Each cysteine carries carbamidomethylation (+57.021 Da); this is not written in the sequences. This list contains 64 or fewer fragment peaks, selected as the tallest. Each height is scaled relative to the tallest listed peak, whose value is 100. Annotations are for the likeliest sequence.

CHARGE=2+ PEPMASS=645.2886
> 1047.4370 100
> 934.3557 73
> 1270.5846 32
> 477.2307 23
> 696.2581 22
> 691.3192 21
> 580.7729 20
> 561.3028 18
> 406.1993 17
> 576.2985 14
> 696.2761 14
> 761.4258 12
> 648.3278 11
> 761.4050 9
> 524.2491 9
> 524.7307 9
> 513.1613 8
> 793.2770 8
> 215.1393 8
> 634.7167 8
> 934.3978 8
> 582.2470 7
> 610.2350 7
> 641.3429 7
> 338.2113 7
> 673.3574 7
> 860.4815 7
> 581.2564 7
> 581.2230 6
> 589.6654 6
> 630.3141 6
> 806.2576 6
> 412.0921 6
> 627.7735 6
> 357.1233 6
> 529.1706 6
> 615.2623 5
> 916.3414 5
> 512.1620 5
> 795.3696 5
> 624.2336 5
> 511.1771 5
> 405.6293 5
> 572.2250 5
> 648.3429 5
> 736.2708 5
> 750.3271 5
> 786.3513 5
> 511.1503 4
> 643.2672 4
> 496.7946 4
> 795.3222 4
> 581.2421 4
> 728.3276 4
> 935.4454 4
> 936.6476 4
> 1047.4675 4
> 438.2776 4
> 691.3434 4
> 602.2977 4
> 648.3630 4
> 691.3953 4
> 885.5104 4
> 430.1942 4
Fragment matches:
215.14 → a2+
338.21 → b3-H2O+
357.12 → int(LY[Phospho])
406.20 → y4+
477.23 → y5+
529.17 → int(Y[Phospho]DVA)
576.30 → y6+
580.77 → y10++
581.24 → b4-H2O+
691.32 → y7+
696.26 → b5-H2O+
795.32 → b6-H2O+
916.34 → y8-H2O+
934.36 → y8+
1047.44 → y9+
Likeliest peptide: ELLY[Phospho]DVAGSDK - very strong, 99%
PTMs: phosphorylation on Y4
Theoretical neutral mass: 1288.5588 Da
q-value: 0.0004
Source protein: Phospholipase A and acyltransferase 3 (PLAAT3, P53816)
Position in protein: 63-73
Taxon: Homo sapiens
Observed mass: 1288.563 Da
Order taken from the database: G8-K11

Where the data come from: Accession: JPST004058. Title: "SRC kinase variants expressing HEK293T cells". The biological source of the sample is Homo sapiens. Recorded for this sample: strain: HEK293T; material: cell lysate; extract: TiO2 phosphopeptide enrichment. Proteolytic enzyme: trypsin.